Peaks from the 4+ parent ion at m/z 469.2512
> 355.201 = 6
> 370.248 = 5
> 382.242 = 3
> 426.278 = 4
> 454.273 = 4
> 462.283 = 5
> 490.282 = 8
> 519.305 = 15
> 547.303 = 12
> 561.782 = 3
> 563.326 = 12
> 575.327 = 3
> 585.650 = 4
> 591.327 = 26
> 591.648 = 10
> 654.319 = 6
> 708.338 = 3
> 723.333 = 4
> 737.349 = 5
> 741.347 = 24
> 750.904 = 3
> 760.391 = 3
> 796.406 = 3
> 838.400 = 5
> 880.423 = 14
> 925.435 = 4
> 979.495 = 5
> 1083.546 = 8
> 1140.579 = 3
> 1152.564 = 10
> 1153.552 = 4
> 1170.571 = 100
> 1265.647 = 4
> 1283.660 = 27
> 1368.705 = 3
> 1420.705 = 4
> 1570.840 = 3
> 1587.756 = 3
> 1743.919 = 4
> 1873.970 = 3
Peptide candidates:
1. TPRVHISSVRSGYSTAR, 0.99
Chemical formula: C79H132N28O25
Error: -8.6 ppm
Explained intensity: 76%
Bonds covered: 8 of 16
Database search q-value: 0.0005
Protein's organism: Rattus norvegicus
Observed mass: 1872.976 Da
Order taken from the database: P2-R3, S8-R10, G12-R17
Annotated peaks:
> 355.201 = 6 [b3]
> 370.248 = 5 [?]
> 382.242 = 3 [?]
> 426.278 = 4 [a4]
> 454.273 = 4 [b4]
> 462.283 = 5 [?]
> 490.282 = 8 [internal-PRVH]
> 519.305 = 15 [?]
> 547.303 = 12 [?]
> 561.782 = 3 [?]
> 563.326 = 12 [a5]
> 575.327 = 3 [?]
> 585.650 = 4 [?]
> 591.327 = 26 [b5]
> 591.648 = 10 [y16+++]
> 654.319 = 6 [y6]
> 708.338 = 3 [?]
> 723.333 = 4 [y7-H2O]
> 737.349 = 5 [?]
> 741.347 = 24 [y7]
> 750.904 = 3 [?]
> 760.391 = 3 [y14++]
> 796.406 = 3 [?]
> 838.400 = 5 [?]
> 880.423 = 14 [y8-NH3]
> 925.435 = 4 [?]
> 979.495 = 5 [y9-NH3]
> 1083.546 = 8 [y10]
> 1140.579 = 3 [?]
> 1152.564 = 10 [y11-H2O]
> 1153.552 = 4 [y11-NH3]
> 1170.571 = 100 [y11]
> 1265.647 = 4 [y12-H2O]
> 1283.660 = 27 [y12]
> 1368.705 = 3 [?]
> 1420.705 = 4 [y13]
> 1570.840 = 3 [?]
> 1587.756 = 3 [?]
> 1743.919 = 4 [?]
> 1873.970 = 3 [precursor]

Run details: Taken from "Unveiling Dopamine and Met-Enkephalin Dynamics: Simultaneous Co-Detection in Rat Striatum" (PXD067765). The sample was obtained from Rattus norvegicus. Recorded for this sample: material: striatal slice releasate; extract: C18 microbead capture. Proteolytic digestion was not part of the sample preparation. The mass spectrometer used for acquisition was timsTOF Pro 2.